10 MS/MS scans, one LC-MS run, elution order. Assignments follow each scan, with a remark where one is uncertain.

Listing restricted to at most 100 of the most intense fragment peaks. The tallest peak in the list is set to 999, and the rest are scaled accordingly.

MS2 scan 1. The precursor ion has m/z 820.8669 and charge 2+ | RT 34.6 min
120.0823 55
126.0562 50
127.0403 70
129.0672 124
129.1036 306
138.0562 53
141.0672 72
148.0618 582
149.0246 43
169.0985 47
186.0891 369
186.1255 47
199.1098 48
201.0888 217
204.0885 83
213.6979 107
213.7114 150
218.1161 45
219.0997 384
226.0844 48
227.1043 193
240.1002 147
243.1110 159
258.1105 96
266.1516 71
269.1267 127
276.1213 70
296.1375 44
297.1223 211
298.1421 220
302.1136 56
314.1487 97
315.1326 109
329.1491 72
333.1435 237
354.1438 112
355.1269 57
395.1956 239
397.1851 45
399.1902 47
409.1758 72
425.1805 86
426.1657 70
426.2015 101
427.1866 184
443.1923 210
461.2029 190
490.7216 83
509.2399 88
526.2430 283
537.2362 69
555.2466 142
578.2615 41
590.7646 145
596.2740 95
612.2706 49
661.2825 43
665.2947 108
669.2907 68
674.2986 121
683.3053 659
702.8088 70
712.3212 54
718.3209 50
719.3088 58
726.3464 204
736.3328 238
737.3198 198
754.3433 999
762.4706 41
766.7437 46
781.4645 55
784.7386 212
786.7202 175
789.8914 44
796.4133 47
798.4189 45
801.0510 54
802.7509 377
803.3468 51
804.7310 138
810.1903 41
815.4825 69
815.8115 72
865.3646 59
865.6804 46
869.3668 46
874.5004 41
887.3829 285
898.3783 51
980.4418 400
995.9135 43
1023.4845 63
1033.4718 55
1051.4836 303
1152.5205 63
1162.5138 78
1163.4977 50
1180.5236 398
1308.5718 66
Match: none found

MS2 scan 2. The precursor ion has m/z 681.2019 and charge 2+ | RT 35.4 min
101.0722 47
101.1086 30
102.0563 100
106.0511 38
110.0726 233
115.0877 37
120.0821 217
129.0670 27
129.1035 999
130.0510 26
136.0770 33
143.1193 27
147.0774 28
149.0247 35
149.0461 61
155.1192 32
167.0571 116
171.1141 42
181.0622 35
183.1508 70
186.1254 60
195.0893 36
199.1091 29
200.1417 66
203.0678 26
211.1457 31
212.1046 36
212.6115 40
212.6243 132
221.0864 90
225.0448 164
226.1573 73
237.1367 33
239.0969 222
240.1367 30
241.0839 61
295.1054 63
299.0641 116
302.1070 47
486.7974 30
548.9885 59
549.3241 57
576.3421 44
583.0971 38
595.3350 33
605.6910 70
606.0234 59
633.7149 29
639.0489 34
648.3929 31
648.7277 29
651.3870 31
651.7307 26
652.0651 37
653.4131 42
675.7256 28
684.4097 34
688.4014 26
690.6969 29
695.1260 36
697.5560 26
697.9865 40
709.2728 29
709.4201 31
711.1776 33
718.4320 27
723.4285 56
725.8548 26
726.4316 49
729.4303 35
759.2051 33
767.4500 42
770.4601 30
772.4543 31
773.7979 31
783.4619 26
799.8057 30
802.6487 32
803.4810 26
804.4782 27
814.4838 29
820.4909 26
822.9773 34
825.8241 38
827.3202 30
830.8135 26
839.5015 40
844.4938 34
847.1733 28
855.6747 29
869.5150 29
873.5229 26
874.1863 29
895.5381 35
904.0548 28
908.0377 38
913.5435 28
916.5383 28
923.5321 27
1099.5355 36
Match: no peptide assigned

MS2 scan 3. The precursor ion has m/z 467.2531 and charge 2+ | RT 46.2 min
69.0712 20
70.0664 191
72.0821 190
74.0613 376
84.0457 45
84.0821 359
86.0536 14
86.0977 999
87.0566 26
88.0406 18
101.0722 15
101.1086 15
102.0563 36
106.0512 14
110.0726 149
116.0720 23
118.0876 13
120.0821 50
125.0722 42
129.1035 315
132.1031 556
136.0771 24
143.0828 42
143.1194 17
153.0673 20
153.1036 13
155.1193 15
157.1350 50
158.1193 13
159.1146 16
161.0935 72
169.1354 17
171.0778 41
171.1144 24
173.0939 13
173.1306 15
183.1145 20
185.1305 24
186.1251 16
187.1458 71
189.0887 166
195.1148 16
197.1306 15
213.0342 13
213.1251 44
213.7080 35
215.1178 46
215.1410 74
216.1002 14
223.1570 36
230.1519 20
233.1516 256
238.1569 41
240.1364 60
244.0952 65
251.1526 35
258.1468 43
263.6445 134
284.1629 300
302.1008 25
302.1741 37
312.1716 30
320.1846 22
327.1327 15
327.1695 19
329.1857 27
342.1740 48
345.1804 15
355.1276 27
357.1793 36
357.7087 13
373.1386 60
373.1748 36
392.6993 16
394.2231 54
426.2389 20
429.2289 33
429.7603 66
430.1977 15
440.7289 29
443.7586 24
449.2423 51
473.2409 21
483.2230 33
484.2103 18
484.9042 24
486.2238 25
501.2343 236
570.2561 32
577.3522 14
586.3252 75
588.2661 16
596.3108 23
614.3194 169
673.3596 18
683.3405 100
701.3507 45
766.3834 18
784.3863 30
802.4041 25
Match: KEDGAISTI (good, 95%)
Modifications: none
Molecular formula: C39H68N10O16
Fragment matches: y1+ 132.1031 | y2+ 233.1516 | y3+ 320.1846 | b2+ 258.1468 | b3+ 373.1748 | b4+ 430.1977 | b5+ 501.2343 | b6+ 614.3194 | b7+ 701.3507 | b8+ 802.4041 | y2-H2O+ 215.1410 | y3-H2O+ 302.1741 | b2-H2O+ 240.1364 | b5-H2O+ 483.2230 | b5-NH3+ 484.2103 | b6-H2O+ 596.3108 | b7-H2O+ 683.3405 | b7-H2O++ 342.1740 | b8-H2O+ 784.3863 | b8-H2O++ 392.6993 | a1+ 101.1086 | a2+ 230.1519 | a3+ 345.1804 | a5+ 473.2409 | a6+ 586.3252 | a7+ 673.3596 | internal-AI-CO 157.1350 | internal-ST-CO 161.0935 | internal-ST-H2O 171.0778 | internal-AI 185.1305 | internal-ST 189.0887 | internal-DGA 244.0952 | internal-EDG 302.1008 | internal-GAIS 329.1857 | internal-DGAI 357.1793 | internal-EDGA 373.1386 | imm T 74.0613 | imm E-H2O 84.0457 | imm K-NH3 84.0821 | imm L/I 86.0977 | imm D 88.0406 | imm E 102.0563

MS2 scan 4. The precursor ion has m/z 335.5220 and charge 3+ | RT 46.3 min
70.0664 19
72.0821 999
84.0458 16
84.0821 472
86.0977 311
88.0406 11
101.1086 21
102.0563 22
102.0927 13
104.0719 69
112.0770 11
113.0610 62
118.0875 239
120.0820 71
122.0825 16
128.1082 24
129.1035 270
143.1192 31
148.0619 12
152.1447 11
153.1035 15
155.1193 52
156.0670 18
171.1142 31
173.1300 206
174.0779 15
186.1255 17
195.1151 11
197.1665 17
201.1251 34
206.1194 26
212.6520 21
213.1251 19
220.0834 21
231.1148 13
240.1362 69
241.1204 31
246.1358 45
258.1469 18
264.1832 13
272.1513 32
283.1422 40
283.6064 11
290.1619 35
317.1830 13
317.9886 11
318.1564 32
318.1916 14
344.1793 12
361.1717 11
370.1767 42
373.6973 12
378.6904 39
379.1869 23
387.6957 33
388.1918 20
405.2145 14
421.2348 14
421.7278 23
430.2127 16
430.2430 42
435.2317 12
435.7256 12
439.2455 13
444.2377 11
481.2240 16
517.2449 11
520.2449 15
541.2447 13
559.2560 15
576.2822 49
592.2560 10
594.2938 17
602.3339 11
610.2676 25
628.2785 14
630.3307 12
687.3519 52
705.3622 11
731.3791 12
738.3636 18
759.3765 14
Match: GLTNMLGSLV (good, 85%)
Modifications: none
Molecular formula: C43H77N11O14S
Fragment matches: y1+ 118.0875 | b2+ 171.1142 | b5+ 517.2449 | b6+ 630.3307 | b7+ 687.3519 | b2-H2O+ 153.1035 | a2+ 143.1192 | a6+ 602.3339 | internal-SL-CO 173.1300 | internal-SL 201.1251 | internal-LGS-H2O 240.1362 | internal-LGS 258.1469 | imm V 72.0821 | imm L/I 86.0977

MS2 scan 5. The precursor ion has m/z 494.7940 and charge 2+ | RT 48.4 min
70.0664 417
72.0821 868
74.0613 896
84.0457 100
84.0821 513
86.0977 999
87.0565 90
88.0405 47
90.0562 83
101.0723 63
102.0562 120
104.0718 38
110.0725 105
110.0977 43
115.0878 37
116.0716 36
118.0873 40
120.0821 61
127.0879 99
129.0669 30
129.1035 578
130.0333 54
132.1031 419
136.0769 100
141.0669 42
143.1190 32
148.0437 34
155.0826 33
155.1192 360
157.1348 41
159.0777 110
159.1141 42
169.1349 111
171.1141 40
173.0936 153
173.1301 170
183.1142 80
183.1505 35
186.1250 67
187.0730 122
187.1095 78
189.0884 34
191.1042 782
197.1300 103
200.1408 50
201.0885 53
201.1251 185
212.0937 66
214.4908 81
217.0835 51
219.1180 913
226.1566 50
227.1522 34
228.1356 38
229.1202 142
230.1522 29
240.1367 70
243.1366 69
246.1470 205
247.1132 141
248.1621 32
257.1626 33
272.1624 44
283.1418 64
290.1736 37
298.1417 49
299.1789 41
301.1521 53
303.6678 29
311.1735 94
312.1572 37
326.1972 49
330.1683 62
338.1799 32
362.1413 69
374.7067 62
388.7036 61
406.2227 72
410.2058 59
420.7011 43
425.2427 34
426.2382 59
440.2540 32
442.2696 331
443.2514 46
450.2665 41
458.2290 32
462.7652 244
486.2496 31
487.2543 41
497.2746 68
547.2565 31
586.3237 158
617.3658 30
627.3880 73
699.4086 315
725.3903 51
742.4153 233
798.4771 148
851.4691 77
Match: KQTEVLVTA (good, 90%)
Modifications: none
Molecular formula: C43H77N11O15
Fragment matches: y1+ 90.0562 | y2+ 191.1042 | y3+ 290.1736 | b2+ 257.1626 | b4+ 487.2543 | b5+ 586.3237 | b6+ 699.4086 | b7+ 798.4771 | b8++ 450.2665 | y2-H2O+ 173.0936 | y3-H2O+ 272.1624 | b2-NH3+ 240.1367 | internal-TEV-H2O 312.1572 | internal-TEV 330.1683 | internal-TEVL 443.2514 | internal-QTEV 458.2290 | imm V 72.0821 | imm T 74.0613 | imm E-H2O 84.0457 | imm K-NH3 84.0821 | imm L/I 86.0977 | imm Q 101.0723 | imm E 102.0562

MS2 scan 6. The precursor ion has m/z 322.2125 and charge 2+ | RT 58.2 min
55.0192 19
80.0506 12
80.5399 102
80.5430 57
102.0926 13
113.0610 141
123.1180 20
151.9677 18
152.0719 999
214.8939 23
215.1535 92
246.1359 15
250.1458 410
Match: unknown

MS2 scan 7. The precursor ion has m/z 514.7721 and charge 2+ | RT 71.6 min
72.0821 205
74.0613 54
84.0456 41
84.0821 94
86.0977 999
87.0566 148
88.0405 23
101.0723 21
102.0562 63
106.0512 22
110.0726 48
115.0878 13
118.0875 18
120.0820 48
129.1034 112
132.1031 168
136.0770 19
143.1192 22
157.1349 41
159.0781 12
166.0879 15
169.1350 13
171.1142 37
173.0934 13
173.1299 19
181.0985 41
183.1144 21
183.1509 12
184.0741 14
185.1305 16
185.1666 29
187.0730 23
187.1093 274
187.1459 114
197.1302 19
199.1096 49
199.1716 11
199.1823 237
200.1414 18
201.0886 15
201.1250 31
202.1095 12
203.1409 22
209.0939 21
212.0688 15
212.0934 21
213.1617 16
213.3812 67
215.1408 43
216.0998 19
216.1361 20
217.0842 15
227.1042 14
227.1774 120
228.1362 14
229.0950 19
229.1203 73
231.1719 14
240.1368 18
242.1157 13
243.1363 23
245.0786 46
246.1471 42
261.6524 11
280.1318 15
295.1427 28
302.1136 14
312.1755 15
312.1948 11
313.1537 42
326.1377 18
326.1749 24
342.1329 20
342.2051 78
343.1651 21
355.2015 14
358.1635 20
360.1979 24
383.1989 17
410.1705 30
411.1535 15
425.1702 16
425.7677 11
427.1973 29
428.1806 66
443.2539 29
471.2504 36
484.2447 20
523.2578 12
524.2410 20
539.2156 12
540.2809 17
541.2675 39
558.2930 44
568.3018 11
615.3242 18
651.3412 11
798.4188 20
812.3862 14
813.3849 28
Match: ILDEPTNNL (firm, 98%)
Modifications: none
Molecular formula: C44H73N11O17
Fragment matches: y1+ 132.1031 | y2+ 246.1471 | y5+ 558.2930 | b2+ 227.1774 | b3+ 342.2051 | b4+ 471.2504 | b5+ 568.3018 | y2-H2O+ 228.1362 | y2-NH3+ 229.1203 | y3-NH3+ 343.1651 | y5-H2O+ 540.2809 | y5-NH3+ 541.2675 | b6-H2O+ 651.3412 | a2+ 199.1823 | a4+ 443.2539 | internal-PT-CO 171.1142 | internal-PT-H2O 181.0985 | internal-PT 199.1096 | internal-EP-H2O 209.0939 | internal-TN 216.0998 | internal-DE-CO 217.0842 | internal-EP 227.1042 | internal-NN 229.0950 | internal-DE 245.0786 | internal-PTN-H2O 295.1427 | internal-PTN 313.1537 | internal-DEP 342.1329 | internal-LDE 358.1635 | internal-PTNN 427.1973 | imm T 74.0613 | imm E-H2O 84.0456 | imm L/I 86.0977 | imm N 87.0566 | imm D 88.0405 | imm E 102.0562

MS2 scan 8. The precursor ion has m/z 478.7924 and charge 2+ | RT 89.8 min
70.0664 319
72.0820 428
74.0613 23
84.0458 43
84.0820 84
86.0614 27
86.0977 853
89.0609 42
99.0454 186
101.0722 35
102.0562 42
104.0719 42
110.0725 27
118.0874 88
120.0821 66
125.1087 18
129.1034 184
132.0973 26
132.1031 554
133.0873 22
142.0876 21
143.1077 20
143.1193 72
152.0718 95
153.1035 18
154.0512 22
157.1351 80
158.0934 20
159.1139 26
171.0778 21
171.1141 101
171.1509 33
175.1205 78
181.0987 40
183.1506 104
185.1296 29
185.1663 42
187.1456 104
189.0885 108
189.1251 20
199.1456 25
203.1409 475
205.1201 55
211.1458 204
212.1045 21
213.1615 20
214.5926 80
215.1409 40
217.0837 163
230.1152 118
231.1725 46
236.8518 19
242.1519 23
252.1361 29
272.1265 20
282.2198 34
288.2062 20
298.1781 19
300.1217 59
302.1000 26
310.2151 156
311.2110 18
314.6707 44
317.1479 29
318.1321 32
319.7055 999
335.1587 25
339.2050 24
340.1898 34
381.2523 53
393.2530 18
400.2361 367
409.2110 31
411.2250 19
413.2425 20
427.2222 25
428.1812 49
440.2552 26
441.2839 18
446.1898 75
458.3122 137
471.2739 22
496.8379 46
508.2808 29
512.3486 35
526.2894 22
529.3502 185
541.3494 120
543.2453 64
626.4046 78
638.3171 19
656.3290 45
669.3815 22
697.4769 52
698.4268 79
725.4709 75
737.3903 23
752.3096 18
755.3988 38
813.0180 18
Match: no confident match
Some peaks fit a peptide that may have been co-isolated: SETQPLVAL (2+), giving y1+ 132.1031 | y2+ 203.1409 | b2+ 217.0837 | b3+ 318.1321 | b4+ 446.1898 | y5+ 512.3486 | b5+ 543.2453 | b6+ 656.3290 | b7+ 755.3988

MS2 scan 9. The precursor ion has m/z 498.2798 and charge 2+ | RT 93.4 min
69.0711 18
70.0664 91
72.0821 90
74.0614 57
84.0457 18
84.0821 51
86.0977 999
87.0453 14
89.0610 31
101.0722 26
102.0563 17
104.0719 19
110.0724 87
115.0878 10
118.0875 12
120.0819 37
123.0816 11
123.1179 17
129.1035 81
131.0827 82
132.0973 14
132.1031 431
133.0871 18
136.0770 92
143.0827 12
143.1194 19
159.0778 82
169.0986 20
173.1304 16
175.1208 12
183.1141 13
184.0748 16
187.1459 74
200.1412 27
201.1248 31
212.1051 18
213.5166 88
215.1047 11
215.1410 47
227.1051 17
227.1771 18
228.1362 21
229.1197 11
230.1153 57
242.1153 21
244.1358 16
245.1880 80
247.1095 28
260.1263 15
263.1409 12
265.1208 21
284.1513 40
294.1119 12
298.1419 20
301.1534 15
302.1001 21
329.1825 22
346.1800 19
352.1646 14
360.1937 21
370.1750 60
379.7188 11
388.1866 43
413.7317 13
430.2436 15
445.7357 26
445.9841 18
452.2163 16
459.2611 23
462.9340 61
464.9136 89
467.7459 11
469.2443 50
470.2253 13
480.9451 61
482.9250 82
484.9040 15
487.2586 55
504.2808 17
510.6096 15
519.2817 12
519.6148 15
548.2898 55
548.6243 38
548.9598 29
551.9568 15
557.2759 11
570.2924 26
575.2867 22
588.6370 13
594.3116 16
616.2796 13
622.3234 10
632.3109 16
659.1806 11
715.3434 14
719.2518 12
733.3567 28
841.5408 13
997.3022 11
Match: SATQVYTIL (good, 95%)
Modifications: none
Molecular formula: C45H74N10O15
Fragment matches: y1+ 132.1031 | y2+ 245.1880 | b2+ 159.0778 | b3+ 260.1263 | b4+ 388.1866 | b5+ 487.2586 | y2-H2O+ 227.1771 | b3-H2O+ 242.1153 | b4-H2O+ 370.1750 | b5-H2O+ 469.2443 | b5-NH3+ 470.2253 | b6-H2O+ 632.3109 | b7-H2O+ 733.3567 | a2+ 131.0827 | a4+ 360.1937 | a5+ 459.2611 | internal-TI-CO 187.1459 | internal-QV-CO 200.1412 | internal-TQ-H2O 212.1051 | internal-TI 215.1410 | internal-QV 228.1362 | internal-TQ 230.1153 | internal-YT-H2O 247.1095 | internal-VY 263.1409 | internal-YT 265.1208 | internal-ATQ 301.1534 | internal-TQV 329.1825 | imm V 72.0821 | imm T 74.0614 | imm Q-NH3 84.0457 | imm L/I 86.0977 | imm Q 101.0722 | imm Y 136.0770

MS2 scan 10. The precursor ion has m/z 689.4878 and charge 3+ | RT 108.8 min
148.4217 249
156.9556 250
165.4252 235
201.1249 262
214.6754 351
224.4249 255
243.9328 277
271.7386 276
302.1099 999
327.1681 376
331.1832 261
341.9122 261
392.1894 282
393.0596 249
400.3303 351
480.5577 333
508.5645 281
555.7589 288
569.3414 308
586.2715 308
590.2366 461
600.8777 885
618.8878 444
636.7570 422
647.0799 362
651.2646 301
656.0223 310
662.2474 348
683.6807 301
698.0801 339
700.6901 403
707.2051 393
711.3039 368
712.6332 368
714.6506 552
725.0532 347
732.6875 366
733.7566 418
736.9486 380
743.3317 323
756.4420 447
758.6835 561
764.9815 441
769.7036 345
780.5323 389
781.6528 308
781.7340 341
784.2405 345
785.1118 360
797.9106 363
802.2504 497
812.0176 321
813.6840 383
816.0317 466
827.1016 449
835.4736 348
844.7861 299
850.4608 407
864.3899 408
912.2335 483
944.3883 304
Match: no confident match

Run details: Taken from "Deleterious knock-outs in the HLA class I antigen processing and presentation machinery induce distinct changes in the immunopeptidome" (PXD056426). The sample was prepared from Homo sapiens. Conditions of this sample: strain: HAP1; material: cultured cells; extract: HLA class I immunopeptides (W6/32 immunoprecipitation). Protease digestion: not performed. Recorded with HCD fragmentation (instrument: Q Exactive HF).